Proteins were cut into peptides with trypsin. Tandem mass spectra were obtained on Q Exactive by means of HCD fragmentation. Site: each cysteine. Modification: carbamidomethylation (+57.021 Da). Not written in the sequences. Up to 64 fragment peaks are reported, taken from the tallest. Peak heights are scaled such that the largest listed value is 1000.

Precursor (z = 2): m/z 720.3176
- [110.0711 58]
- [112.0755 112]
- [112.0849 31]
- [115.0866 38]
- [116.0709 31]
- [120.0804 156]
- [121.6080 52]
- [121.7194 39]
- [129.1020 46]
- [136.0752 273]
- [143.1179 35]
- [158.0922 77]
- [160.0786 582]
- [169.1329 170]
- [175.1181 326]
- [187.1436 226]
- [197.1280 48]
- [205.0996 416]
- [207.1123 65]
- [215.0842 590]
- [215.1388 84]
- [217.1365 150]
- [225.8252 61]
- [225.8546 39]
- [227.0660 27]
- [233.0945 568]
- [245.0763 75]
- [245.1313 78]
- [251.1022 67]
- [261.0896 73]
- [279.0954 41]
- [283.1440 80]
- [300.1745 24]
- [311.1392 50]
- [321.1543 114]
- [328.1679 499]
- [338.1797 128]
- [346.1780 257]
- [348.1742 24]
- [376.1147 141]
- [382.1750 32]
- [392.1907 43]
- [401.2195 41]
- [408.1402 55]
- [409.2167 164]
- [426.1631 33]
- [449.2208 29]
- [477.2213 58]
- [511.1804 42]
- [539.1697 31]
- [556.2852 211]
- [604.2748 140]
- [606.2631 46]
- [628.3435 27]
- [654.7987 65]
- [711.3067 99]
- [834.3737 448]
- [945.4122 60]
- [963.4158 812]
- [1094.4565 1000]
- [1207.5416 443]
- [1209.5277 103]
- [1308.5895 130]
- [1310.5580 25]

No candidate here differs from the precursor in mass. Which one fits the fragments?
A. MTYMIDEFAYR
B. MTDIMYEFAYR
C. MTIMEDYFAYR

Candidate C.

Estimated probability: 99%
Labelled peaks: imm(R-NH3) 112.0849 | imm(F) 120.0804 | imm(Y) 136.0752 | y1-NH3 158.0922 | y1 175.1181 | TI-CO internal 187.1436 | TI-H2O internal 197.1280 | a2 205.0996 | b2-H2O 215.0842 | TI internal 215.1388 | IM-CO internal 217.1365 | ED-H2O internal 227.0660 | b2 233.0945 | ED internal 245.0763 | IM internal 245.1313 | DY-CO internal 251.1022 | ME internal 261.0896 | DY internal 279.0954 | YF-CO internal 283.1440 | YF internal 311.1392 | y2-NH3 321.1543 | b3-H2O 328.1679 | y2 338.1797 | b3 346.1780 | MED internal 376.1147 | YFA internal 382.1750 | y3-NH3 392.1907 | EDY internal 408.1402 | y3 409.2167 | DYF internal 426.1631 | a4 449.2208 | b4 477.2213 | y4 556.2852 | y9(2+) 604.2748 | b5 606.2631 | y10(2+) 654.7987 | precursor-H2O(2+) 711.3067 | y6 834.3737 | y7-H2O 945.4122 | y7 963.4158 | y8 1094.4565 | y9 1207.5416 | y10 1308.5895